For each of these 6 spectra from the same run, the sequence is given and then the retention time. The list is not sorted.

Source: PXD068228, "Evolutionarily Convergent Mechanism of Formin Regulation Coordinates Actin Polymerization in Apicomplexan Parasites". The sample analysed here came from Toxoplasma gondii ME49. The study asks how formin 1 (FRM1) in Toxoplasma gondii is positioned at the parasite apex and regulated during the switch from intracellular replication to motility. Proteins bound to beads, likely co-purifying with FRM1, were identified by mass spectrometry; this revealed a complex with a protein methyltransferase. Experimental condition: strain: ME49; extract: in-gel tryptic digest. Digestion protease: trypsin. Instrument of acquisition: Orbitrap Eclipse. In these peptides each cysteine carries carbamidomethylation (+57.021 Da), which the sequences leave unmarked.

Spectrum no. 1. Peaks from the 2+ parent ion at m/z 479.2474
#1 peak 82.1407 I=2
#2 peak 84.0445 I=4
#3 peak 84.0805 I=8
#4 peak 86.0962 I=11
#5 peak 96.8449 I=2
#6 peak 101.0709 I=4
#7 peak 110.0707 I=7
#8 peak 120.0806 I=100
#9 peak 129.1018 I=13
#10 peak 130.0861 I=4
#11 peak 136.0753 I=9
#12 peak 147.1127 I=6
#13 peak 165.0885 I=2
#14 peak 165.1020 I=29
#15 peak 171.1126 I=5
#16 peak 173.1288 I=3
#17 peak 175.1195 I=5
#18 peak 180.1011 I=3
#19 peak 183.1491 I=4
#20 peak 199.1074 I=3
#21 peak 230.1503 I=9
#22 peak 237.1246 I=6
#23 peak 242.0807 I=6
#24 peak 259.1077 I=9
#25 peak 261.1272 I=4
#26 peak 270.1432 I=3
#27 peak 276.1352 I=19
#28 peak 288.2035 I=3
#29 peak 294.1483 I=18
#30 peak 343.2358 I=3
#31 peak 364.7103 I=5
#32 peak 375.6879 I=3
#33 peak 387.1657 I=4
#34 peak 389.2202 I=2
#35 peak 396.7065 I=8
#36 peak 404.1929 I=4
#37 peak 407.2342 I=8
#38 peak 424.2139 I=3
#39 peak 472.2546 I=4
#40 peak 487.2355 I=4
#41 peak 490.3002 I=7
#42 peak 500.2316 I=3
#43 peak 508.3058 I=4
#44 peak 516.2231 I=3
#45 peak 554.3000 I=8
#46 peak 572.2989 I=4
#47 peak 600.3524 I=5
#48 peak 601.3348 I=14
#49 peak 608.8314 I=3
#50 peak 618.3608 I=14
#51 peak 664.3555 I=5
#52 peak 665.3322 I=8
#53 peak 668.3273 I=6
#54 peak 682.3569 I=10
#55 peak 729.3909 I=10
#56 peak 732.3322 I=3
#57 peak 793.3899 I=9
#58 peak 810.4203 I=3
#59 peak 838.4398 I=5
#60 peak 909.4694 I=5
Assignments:
mz,ion
120.0806,immonium F
276.1352,b2
294.1483,y2
618.3608,y5-CH4SO
129.1018,y1-H2O
86.0962,immonium L/I
682.3569,y5
793.3899,y6-NH3
259.1077,b2-NH3
230.1503,y2-CH4SO
665.3322,y5-NH3
407.2342,y3
84.0805,immonium K-NH3
554.3000,y4
490.3002,y4-CH4SO
147.1127,y1
664.3555,b5
84.0445,immonium Q-NH3
130.0861,y1-NH3
387.1657,b3-NH3
261.1272,internal-IM[Oxidation]
101.0709,immonium Q
404.1929,b3
810.4203,y6
343.2358,y3-CH4SO
389.2202,y3-H2O
Suggested sequence: FQQFIM[Oxidation]K
Est. probability: 99%
Next best: nothing close
Elution time: 33.8 minutes

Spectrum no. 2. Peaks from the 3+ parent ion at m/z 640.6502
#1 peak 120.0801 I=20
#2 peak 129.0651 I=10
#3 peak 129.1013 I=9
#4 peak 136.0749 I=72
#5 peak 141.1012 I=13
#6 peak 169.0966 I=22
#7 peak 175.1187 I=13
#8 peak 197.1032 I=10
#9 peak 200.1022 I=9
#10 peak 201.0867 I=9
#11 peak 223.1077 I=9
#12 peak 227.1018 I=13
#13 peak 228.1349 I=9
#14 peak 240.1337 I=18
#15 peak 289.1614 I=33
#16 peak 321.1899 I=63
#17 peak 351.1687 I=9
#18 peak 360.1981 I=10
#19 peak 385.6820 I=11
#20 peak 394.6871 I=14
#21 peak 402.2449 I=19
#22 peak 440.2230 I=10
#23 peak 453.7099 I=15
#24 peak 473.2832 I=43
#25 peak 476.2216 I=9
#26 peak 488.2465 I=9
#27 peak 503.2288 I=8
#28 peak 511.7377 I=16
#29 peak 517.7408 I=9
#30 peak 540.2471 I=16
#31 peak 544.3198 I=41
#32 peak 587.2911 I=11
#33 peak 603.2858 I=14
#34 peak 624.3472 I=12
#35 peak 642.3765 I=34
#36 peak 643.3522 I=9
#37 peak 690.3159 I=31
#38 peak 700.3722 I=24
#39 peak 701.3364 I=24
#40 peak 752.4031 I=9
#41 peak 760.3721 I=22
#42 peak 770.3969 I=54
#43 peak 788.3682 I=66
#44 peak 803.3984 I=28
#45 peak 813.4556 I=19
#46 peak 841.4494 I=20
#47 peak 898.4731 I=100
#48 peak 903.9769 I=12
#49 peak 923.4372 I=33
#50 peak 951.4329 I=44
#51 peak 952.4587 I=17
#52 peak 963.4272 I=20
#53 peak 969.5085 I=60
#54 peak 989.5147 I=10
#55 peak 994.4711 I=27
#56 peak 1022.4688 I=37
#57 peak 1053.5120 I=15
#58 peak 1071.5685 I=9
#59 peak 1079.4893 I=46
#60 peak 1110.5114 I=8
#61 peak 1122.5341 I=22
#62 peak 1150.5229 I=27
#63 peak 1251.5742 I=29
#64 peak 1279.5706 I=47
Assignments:
mz,ion
898.4731,y10
136.0749,immonium Y
788.3682,b7
321.1899,y7 2+
969.5085,y11
1279.5706,b12
1079.4893,b10
951.4329,b8
473.2832,y5
544.3198,y6
1022.4688,b9
923.4372,a8
289.1614,y3
1251.5742,a12
1150.5229,b11
994.4711,a9
701.3364,b6
169.0966,internal-PA
1122.5341,a11
760.3721,a7
841.4494,y9
120.0801,immonium F
402.2449,y4
240.1337,internal-PAA
540.2471,b10 2+
511.7377,b9 2+
394.6871,b7 2+
175.1187,y1
227.1018,internal-PE
141.1012,internal-PA-CO
624.3472,y7-NH3
587.2911,b5
385.6820,b7-H2O 2+
129.0651,internal-AG
440.2230,b4
197.1032,b2-NH3
752.4031,y8-H2O
476.2216,b8 2+
351.1687,b6 2+
201.0867,internal-AE
200.1022,internal-AGA
228.1349,internal-IGG
503.2288,b9-NH3 2+
Suggested sequence: GRPEFNSYAGAEPAAIGGR
Est. probability: 99%
Next best: nothing close
Elution time: 49.1 minutes

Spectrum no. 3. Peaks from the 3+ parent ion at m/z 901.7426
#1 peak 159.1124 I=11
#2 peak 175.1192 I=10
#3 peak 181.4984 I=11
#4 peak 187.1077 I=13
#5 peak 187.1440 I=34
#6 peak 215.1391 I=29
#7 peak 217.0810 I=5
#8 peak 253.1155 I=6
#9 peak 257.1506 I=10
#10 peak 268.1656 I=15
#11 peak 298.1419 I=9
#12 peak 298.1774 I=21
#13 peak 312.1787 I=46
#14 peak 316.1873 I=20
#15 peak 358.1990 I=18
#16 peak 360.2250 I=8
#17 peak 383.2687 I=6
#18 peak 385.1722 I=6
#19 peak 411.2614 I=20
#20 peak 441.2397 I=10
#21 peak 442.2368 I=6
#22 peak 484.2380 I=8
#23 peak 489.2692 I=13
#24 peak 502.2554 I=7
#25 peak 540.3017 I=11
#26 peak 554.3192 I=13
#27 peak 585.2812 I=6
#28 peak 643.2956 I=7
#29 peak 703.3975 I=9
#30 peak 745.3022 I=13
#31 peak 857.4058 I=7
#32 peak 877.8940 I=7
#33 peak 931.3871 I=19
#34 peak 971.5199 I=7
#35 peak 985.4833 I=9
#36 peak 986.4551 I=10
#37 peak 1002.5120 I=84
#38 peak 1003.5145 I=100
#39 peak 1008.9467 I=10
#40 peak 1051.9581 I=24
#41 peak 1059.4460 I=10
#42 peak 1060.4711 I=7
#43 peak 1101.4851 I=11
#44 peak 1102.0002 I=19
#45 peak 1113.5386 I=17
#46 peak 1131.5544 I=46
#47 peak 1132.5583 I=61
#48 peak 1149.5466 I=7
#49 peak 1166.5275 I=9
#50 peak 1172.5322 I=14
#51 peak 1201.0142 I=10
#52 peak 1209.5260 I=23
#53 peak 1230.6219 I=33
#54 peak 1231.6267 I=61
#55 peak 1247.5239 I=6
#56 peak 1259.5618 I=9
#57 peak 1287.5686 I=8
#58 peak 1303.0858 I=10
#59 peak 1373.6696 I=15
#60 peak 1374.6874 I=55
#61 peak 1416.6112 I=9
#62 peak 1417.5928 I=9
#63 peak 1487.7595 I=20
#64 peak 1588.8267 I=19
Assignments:
mz,ion
312.1787,y2
1051.9581,y17 2+
1209.5260,y20 2+
931.3871,y7
268.1656,b3-H2O
1172.5322,y9
187.1077,b2
745.3022,y6
1101.4851,y18 2+
159.1124,a2
175.1192,y1
1059.4460,y8
1201.0142,y20-NH3 2+
1416.6112,y11
484.2380,b5-H2O
1287.5686,y10
502.2554,b5
585.2812,y5
Suggested sequence: VSVSEVSFDSHIEDIQWCGTDHR
Est. probability: 99%
Next best: nothing close
Elution time: 78.6 minutes

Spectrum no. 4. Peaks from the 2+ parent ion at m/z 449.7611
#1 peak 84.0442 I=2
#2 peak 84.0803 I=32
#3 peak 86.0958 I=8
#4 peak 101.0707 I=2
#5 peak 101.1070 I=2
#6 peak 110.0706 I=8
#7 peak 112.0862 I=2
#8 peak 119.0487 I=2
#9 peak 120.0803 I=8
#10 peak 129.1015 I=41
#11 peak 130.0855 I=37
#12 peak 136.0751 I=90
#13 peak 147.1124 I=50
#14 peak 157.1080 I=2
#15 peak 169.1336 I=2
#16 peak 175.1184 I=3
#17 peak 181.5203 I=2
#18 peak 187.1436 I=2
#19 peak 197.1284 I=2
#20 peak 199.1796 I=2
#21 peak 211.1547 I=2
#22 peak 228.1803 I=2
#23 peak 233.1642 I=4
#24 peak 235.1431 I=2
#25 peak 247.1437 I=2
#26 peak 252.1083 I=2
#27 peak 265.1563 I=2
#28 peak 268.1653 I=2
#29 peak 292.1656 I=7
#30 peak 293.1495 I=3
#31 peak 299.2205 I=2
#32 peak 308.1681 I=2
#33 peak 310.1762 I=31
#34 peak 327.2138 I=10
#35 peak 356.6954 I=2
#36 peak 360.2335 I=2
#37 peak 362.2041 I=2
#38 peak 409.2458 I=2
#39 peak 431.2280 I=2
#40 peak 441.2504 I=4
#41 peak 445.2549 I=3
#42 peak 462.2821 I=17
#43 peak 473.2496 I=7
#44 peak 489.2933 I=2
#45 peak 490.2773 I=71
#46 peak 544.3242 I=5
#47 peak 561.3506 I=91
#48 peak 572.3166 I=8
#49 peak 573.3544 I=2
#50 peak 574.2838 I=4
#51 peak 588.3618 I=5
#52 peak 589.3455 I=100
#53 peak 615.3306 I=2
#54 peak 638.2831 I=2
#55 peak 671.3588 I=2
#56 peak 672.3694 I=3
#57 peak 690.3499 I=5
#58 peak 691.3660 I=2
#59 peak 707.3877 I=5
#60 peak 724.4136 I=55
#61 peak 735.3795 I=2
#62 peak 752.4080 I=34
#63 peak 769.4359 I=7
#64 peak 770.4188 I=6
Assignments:
mz,ion
589.3455,b5
561.3506,a5
136.0751,immonium Y
490.2773,b4
724.4136,a6
147.1124,y1
129.1015,y1-H2O
130.0855,y1-NH3
752.4080,b6
84.0803,immonium K-NH3
310.1762,y2
462.2821,a4
327.2138,b3
292.1656,y2-H2O
473.2496,b4-NH3
441.2504,precursor-NH3 2+
293.1495,y2-NH3
409.2458,y3
101.1070,immonium K
735.3795,b6-NH3
112.0862,immonium R-NH3
299.2205,a3
228.1803,a2
Suggested sequence: RVAYVYK
Est. probability: 99%
Next best: nothing close
Elution time: 15.3 minutes

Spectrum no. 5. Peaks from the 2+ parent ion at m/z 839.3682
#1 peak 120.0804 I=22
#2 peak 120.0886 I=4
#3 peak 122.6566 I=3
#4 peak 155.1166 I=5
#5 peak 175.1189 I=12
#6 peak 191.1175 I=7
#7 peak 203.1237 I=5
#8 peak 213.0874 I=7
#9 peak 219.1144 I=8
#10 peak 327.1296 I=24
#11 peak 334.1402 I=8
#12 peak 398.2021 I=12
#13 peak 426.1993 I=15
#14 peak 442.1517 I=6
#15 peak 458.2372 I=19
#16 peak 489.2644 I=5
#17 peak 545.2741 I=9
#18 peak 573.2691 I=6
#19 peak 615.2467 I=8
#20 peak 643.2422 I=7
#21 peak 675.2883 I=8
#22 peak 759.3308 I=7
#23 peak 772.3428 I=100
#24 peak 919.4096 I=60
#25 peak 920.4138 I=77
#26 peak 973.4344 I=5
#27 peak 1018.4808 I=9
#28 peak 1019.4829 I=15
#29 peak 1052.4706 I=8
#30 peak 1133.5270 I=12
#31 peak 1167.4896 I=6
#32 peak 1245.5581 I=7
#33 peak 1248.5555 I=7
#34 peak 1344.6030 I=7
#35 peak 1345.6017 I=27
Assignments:
mz,ion
772.3428,y7
919.4096,y8
327.1296,internal-PDN
120.0804,immonium F
458.2372,y4
426.1993,internal-PDNV
175.1189,y1
1018.4808,y9
675.2883,y6
219.1144,b2
334.1402,b3
213.0874,internal-DP
643.2422,b6-NH3
1344.6030,y12
191.1175,a2
759.3308,b7
573.2691,internal-PDNVF
Suggested sequence: FADPDNVFPGCPGER
Est. probability: 99%
Next best: nothing close
Elution time: 66.1 minutes

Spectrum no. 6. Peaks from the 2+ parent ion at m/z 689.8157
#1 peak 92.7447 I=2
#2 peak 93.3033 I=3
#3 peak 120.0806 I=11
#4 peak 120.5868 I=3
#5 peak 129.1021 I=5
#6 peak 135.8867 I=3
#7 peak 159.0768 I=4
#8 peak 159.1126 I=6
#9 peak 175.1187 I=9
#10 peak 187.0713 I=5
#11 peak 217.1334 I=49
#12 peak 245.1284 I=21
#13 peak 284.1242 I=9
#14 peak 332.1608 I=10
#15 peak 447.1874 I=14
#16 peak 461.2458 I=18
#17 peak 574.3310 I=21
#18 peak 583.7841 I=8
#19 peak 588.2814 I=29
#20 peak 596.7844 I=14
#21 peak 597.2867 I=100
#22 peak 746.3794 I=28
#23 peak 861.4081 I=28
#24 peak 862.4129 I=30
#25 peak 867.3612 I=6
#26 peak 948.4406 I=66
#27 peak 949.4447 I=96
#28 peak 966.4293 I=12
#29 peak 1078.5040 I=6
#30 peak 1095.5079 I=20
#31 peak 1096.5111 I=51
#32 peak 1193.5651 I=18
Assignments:
mz,ion
948.4406,y10
217.1334,internal-PF-CO
862.4129,y9 iso1
861.4081,y9
746.3794,y8
245.1284,internal-PF
574.3310,y6
1095.5079,y11
461.2458,y5
596.7844,y12 2+
447.1874,internal-DPFS
120.0806,immonium F
332.1608,internal-PFS
284.1242,b3
175.1187,y1
187.0713,b2
159.0768,a2
Suggested sequence: ADPFSDGDLGAASR
Est. probability: 99%
Next best: nothing close
Elution time: 53.7 minutes